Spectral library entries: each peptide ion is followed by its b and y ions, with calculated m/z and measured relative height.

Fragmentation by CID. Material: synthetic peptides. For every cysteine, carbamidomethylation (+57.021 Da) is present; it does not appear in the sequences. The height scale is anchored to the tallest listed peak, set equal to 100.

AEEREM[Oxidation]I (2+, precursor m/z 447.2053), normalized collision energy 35
132.10; 4 <y(1)+>
201.09; 42 <b(2)+>
279.14; 9 <y(2)+>
330.13; 6 <b(3)+>
381.66; 62 <b(6)++>
408.18; 5 <y(3)+>
411.69; 12 <y(6)++>
486.23; 10 <b(4)+>
564.28; 18 <y(4)+>
615.27; 14 <b(5)+>
693.32; 100 <y(5)+>
762.31; 38 <b(6)+>
822.37; 2 <y(6)+>

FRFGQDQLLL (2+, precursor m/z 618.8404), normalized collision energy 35
245.19; 7 <y(2)+>
304.18; 5 <b(2)+>
358.27; 1 <y(3)+>
486.33; 2 <y(4)+>
496.75; 17 <b(8)++>
545.31; 32 <y(9)++>
553.29; 100 <b(9)++>
601.36; 6 <y(5)+>
636.33; 4 <b(5)+>
751.35; 4 <b(6)+>
879.41; 5 <b(7)+>
933.50; 5 <y(8)+>
992.49; 21 <b(8)+>
1105.58; 3 <b(9)+>

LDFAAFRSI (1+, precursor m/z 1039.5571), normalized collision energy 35
593.34; 3 <y(5)+>
665.33; 1 <b(6)+>
811.45; 100 <y(7)+>
821.43; 7 <b(7)+>
908.46; 4 <b(8)+>
926.47; 13 <y(8)+>

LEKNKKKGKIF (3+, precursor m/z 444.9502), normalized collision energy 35
166.09; 12 <y(1)+>
186.12; 2 <b(3)++>
243.13; 11 <b(2)+>
279.17; 4 <y(2)+>
296.69; 1 <y(5)++>
307.19; 1 <b(5)++>
360.74; 12 <y(6)++>
371.23; 21 <b(3)+>
407.27; 9 <y(3)+>
424.79; 12 <y(7)++>
435.28; 11 <b(7)++>
463.79; 6 <b(8)++>
464.29; 9 <y(4)+>
481.81; 12 <y(8)++>
485.27; 2 <b(4)+>
527.84; 20 <b(9)++>
545.86; 100 <y(9)++>
584.38; 32 <b(10)++>
592.38; 17 <y(5)+>
610.38; 25 <y(10)++>
613.37; 4 <b(5)+>
720.48; 2 <y(6)+>
741.46; 2 <b(6)+>

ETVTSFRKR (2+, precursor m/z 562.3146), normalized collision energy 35
175.12; 35 <y(1)+>
231.10; 3 <b(2)+>
303.21; 14 <y(2)+>
330.17; 4 <b(3)+>
347.21; 3 <y(5)++>
397.74; 10 <y(6)++>
431.21; 2 <b(4)+>
447.27; 17 <y(7)++>
459.32; 4 <y(3)+>
475.26; 5 <b(8)++>
497.79; 100 <y(8)++>
518.25; 5 <b(5)+>
606.38; 5 <y(4)+>
693.42; 7 <y(5)+>
794.46; 8 <y(6)+>
821.42; 13 <b(7)+>
893.53; 2 <y(7)+>
949.51; 84 <b(8)+>

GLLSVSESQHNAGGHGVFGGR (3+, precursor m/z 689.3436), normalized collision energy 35
284.20; 2 <b(3)+>
289.16; 1 <y(3)+>
365.19; 3 <y(7)++>
371.23; 3 <b(4)+>
393.70; 2 <y(8)++>
422.21; 3 <y(9)++>
436.23; 5 <y(4)+>
457.73; 2 <y(10)++>
470.30; 2 <b(5)+>
514.75; 3 <y(11)++>
535.30; 3 <y(5)+>
557.33; 2 <b(6)+>
576.79; 2 <b(11)++>
583.28; 12 <y(12)++>
592.32; 12 <y(6)+>
612.30; 3 <b(12)++>
640.82; 3 <b(13)++>
647.31; 6 <y(13)++>
669.33; 1 <b(14)++>
729.38; 3 <y(7)+>
737.86; 9 <b(15)++>
755.35; 18 <y(15)++>
766.37; 4 <b(16)++>
773.40; 1 <b(8)+>
786.40; 2 <y(8)+>
798.87; 100 <y(16)++>
815.90; 5 <b(17)++>
843.42; 6 <y(9)+>
848.40; 33 <y(17)++>
889.43; 3 <b(18)++>
891.92; 73 <y(18)++>
901.46; 1 <b(9)+>
914.46; 3 <y(10)+>
917.95; 1 <b(19)++>
946.46; 3 <b(20)++>
948.46; 24 <y(19)++>
1028.50; 3 <y(11)+>
1038.52; 1 <b(10)+>
1152.56; 1 <b(11)+>

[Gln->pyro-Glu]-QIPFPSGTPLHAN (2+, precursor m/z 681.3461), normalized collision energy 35
322.18; 8 <b(3)+>
341.16; 1 <y(3)+>
447.23; 18 <y(9)++>
469.24; 13 <b(4)+>
551.29; 29 <y(5)+>
569.29; 100 <y(11)++>
579.80; 1 <b(11)++>
615.32; 1 <b(12)++>
625.83; 1 <y(12)++>
652.34; 8 <y(6)+>
653.33; 12 <b(6)+>
709.36; 8 <y(7)+>
710.35; 3 <b(7)+>
796.39; 3 <y(8)+>
811.40; 13 <b(8)+>
893.45; 54 <y(9)+>
1021.54; 1 <b(10)+>
1158.59; 1 <b(11)+>
1229.63; 1 <b(12)+>

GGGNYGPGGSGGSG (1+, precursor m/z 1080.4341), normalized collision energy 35
506.20; 1 <b(6)+>
575.24; 100 <y(8)+>
603.25; 2 <b(7)+>
632.26; 86 <y(9)+>
660.27; 6 <b(8)+>
717.30; 6 <b(9)+>
795.33; 61 <y(10)+>
804.33; 18 <b(10)+>
861.35; 11 <b(11)+>
909.37; 26 <y(11)+>
918.37; 12 <b(12)+>
966.39; 47 <y(12)+>
1005.40; 30 <b(13)+>

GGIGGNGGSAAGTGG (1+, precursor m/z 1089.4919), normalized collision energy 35
456.22; 4 <b(6)+>
513.24; 4 <b(7)+>
520.24; 6 <y(7)+>
570.26; 4 <b(8)+>
577.26; 10 <y(8)+>
634.28; 29 <y(9)+>
657.30; 8 <b(9)+>
728.33; 25 <b(10)+>
748.32; 14 <y(10)+>
799.37; 65 <b(11)+>
805.34; 24 <y(11)+>
856.39; 24 <b(12)+>
862.36; 100 <y(12)+>
957.44; 63 <b(13)+>
975.45; 29 <y(13)+>
1014.46; 43 <b(14)+>
1032.47; 2 <y(14)+>

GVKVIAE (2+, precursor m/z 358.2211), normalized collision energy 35
148.06; 39 <y(1)+>
157.10; 26 <b(2)+>
219.10; 43 <y(2)+>
280.18; 23 <y(5)++>
284.69; 7 <b(6)++>
285.19; 3 <b(3)+>
329.71; 3 <y(6)++>
332.18; 5 <y(3)+>
384.26; 6 <b(4)+>
431.25; 8 <y(4)+>
497.34; 53 <b(5)+>
559.34; 100 <y(5)+>
568.38; 68 <b(6)+>